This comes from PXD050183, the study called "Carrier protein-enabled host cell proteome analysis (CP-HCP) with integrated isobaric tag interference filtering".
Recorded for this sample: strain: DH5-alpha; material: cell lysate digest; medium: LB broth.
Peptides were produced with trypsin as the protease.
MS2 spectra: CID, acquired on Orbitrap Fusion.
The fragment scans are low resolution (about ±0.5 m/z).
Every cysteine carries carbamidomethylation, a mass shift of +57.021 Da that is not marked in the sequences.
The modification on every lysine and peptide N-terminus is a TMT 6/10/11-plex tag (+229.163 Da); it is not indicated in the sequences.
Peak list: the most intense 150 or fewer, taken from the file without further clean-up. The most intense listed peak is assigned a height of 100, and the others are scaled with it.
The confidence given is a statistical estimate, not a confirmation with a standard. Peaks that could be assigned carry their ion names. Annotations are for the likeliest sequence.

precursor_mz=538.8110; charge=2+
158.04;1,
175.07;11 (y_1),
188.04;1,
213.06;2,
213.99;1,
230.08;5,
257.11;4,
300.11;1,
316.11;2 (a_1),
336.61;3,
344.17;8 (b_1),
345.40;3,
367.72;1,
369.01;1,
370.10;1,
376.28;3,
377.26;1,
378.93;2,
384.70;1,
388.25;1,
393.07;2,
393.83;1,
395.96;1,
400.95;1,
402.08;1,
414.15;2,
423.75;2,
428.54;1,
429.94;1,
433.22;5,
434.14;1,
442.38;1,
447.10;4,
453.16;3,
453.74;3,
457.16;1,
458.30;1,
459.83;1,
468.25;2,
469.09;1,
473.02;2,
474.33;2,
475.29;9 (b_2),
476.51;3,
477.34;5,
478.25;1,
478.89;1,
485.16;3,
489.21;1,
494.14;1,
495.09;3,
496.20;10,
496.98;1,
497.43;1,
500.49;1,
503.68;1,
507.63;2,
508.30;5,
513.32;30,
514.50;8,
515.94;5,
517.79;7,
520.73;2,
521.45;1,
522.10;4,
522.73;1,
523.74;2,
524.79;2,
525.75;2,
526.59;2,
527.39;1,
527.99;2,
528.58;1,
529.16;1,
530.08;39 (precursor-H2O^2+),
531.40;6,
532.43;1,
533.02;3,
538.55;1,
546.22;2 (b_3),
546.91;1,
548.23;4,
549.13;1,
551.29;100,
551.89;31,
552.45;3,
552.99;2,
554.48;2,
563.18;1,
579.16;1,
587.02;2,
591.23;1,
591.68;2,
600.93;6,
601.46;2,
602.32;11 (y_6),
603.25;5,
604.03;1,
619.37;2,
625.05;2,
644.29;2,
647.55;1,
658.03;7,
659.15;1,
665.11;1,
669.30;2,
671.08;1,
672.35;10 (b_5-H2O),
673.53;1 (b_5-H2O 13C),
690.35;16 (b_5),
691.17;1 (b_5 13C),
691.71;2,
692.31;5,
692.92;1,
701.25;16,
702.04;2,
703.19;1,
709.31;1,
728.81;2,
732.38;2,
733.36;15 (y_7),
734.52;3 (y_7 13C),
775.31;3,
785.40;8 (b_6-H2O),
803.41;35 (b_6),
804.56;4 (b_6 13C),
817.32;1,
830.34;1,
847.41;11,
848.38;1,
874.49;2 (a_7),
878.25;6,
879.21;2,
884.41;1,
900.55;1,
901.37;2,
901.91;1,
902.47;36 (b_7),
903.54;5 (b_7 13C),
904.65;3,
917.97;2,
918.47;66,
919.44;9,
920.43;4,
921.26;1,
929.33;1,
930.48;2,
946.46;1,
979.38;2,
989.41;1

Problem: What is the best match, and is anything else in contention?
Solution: NMAGSLVR
Estimated confidence: high

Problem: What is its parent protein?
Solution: Large ribosomal subunit protein bL17 (rplQ, P0AG46), residues 23 to 30.